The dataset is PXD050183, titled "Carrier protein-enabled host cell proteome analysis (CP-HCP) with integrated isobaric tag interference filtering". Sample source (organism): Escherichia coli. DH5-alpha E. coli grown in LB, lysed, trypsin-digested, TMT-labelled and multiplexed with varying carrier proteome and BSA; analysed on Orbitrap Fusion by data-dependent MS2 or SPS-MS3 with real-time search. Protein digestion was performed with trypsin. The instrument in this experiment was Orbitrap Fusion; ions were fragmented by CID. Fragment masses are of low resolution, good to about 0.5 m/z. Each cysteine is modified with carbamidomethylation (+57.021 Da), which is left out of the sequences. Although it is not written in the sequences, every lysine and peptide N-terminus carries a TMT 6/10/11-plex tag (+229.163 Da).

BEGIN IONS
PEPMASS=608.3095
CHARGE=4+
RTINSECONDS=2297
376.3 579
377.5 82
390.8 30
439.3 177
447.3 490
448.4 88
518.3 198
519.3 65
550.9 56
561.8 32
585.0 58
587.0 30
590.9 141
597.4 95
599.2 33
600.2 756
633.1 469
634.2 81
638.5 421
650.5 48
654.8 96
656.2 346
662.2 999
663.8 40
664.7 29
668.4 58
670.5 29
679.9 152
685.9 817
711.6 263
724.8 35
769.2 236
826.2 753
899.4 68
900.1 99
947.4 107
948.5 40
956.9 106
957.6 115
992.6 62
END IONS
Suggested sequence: YRPETDMADLDNFDAAK
Chance of being right: 0.99
Close rivals: n/a
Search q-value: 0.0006; Order not fixed by the main ion series: Y1-A8, D9-N12
Peak annotations:
  376.3 y1
  377.5 y1 iso1
  390.8 y5^2+
  447.3 y2
  448.4 y2 iso1
  518.3 y3
  519.3 y3 iso1
  597.4 b8^2+
  633.1 y4
  634.2 y4 iso1
  654.8 y10^2+ or b9^2+
  711.6 b10^2+ or y11-H2O^2+
  769.2 b11^2+ or y12-H2O^2+
  826.2 b12^2+
  899.4 b13^2+
  956.9 b14^2+